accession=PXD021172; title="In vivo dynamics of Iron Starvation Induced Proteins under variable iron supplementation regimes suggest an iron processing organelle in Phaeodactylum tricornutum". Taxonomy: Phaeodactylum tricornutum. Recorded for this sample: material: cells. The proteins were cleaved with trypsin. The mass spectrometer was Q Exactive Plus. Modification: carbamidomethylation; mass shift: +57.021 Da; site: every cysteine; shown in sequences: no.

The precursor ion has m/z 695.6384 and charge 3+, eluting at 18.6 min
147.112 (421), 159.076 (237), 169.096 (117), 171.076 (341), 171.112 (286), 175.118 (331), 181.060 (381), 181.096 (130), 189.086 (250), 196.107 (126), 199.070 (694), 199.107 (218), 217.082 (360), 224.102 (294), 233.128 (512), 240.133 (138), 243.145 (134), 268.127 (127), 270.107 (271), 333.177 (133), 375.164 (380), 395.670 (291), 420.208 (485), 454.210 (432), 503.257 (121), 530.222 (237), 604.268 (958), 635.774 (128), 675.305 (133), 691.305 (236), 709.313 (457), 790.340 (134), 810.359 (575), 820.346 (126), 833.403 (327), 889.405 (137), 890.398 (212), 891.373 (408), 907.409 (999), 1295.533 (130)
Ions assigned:
- 147.112: y1
- 159.076: int(SA)
- 169.096: int(AP)
- 171.112: int(TP-CO)
- 181.096: int(TP-H2O)
- 189.086: a2
- 199.070: b2-H2O
- 199.107: int(TP)
- 217.082: b2
- 243.145: int(NK)
- 270.107: b3-H2O
- 333.177: y3
- 375.164: int(PYN)
- 420.208: y4
- 454.210: y8²⁺
- 503.257: int(PYNK)
- 530.222: b5-H2O
- 604.268: y5-H2O
- 675.305: int(PYNKGD)
- 691.305: y6-H2O
- 709.313: y6
- 810.359: y7
- 889.405: y8-H2O
- 890.398: y8-NH3
- 907.409: y8
- 1295.533: y12
Possible peptides:
#1 ESAPYNKGDDTPTSW(+15.99)SGEK - 40%
#2 other - 60%
Observed mass: 2083.893 Da